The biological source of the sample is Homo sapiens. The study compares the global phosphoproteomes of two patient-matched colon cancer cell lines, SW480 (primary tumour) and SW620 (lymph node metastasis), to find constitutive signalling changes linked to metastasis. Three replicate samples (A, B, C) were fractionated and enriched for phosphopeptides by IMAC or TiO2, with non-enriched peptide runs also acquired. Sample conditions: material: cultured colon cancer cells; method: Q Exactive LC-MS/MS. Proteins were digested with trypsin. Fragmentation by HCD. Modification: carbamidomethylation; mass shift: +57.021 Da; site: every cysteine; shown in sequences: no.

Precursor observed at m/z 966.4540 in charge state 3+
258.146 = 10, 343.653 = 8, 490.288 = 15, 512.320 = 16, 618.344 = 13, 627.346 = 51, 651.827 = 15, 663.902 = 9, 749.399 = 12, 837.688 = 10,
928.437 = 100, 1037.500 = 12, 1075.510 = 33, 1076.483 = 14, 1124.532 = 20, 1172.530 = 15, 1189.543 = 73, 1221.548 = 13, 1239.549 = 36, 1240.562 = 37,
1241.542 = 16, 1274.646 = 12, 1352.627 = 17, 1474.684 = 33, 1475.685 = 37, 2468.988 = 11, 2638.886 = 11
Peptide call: RLLEDGEDFNLGDALDSSNSMQTIQ(deam)K 98%
Modified residues: deamidation on Q25
Molecular formula: C120H193N33O48S
Cleavages seen: 14 of 25
Observed mass: 2896.340 Da
Peak annotations: y2-H2O (258.146); y4 (490.288); b4 (512.320); y5 (618.344); b5 (627.346); b11(2+) (651.827); y6 (749.399); b8 (928.437); y9 (1037.500); b9 (1075.510); y10 (1124.532); b10-NH3 (1172.530); b10 (1189.543); y11-H2O (1221.548); y11 (1239.549); y11 M+1 (1240.562); y12 (1352.627); b13 (1474.684); b13 M+1 (1475.685)